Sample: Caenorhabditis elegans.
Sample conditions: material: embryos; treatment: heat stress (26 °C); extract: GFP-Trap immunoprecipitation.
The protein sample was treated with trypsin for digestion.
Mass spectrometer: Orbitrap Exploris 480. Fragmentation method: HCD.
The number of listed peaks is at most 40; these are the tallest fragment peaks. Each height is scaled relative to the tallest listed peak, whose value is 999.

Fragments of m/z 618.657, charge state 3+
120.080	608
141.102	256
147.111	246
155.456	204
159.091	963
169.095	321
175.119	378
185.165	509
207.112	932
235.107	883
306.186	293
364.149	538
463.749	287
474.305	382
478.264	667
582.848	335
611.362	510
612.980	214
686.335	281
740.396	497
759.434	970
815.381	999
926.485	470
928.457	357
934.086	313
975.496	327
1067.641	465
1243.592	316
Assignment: RSDEVVEIWEHVISR (high, 99%)
PTMs: none
Molecular formula: C81H128N24O26
Calculated mass: 1852.9432 Da
Share of listed intensity explained: 44%
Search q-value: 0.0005
Protein match: ER membrane protein complex subunit 2 (emc-2, O76630)
Location: 28-42
Taxon: Caenorhabditis elegans
Stretches of unproven order: R1-V6, V12-S14
Labelled peaks:
159.091  Imm-W
175.119  y1
306.186  y5^2
463.749  y7^2
474.305  y4
611.362  y5
612.980  precursor-17^3
686.335  b6
740.396  y6
815.381  b7
926.485  y7
928.457  b8
1243.592  b10